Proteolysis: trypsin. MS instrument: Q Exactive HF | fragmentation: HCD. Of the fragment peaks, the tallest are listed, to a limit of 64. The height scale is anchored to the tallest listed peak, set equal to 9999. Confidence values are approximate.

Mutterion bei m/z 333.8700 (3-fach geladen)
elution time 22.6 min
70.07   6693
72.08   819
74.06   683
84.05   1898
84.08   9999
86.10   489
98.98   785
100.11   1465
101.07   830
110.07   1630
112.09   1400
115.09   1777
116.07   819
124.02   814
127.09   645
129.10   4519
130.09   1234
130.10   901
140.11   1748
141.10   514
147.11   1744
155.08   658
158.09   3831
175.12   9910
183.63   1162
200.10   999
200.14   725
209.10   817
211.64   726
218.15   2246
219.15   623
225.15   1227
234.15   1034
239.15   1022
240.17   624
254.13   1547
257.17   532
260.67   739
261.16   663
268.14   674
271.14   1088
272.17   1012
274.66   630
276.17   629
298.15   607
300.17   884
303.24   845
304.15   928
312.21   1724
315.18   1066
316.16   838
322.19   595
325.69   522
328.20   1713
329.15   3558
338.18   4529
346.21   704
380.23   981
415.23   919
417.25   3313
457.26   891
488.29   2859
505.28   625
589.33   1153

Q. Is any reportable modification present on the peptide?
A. None to report.

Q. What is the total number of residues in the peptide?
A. Residues: 10.

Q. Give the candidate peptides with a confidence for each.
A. KKGPTAAQAK
Confidence: 99%

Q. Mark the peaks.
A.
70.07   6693 imm(P)
72.08   819 ?
74.06   683 y1^2
84.05   1898 imm(Q-NH3)
84.08   9999 imm(K-NH3)
86.10   489 ?
98.98   785 ?
100.11   1465 ?
101.07   830 imm(Q)
110.07   1630 ?
112.09   1400 ?
115.09   1777 ?
116.07   819 ?
124.02   814 ?
127.09   645 ?
129.10   4519 b2^2
130.09   1234 y1-NH3
130.10   901 ?
140.11   1748 ?
141.10   514 ?
147.11   1744 y1
155.08   658 ?
158.09   3831 ?
175.12   9910 ?
183.63   1162 ?
200.10   999 ?
200.14   725 y2-H2O
209.10   817 ?
211.64   726 ?
218.15   2246 y2
219.15   623 ?
225.15   1227 ?
234.15   1034 ?
239.15   1022 ?
240.17   624 b2-NH3
254.13   1547 ?
257.17   532 ?
260.67   739 ?
261.16   663 ?
268.14   674 ?
271.14   1088 int(AAQ)
272.17   1012 ?
274.66   630 ?
276.17   629 ?
298.15   607 ?
300.17   884 ?
303.24   845 ?
304.15   928 ?
312.21   1724 ?
315.18   1066 ?
316.16   838 ?
322.19   595 ?
325.69   522 ?
328.20   1713 precursor-NH3^3
329.15   3558 ?
338.18   4529 ?
346.21   704 y3
380.23   981 ?
415.23   919 ?
417.25   3313 y4
457.26   891 ?
488.29   2859 y5
505.28   625 ?
589.33   1153 y6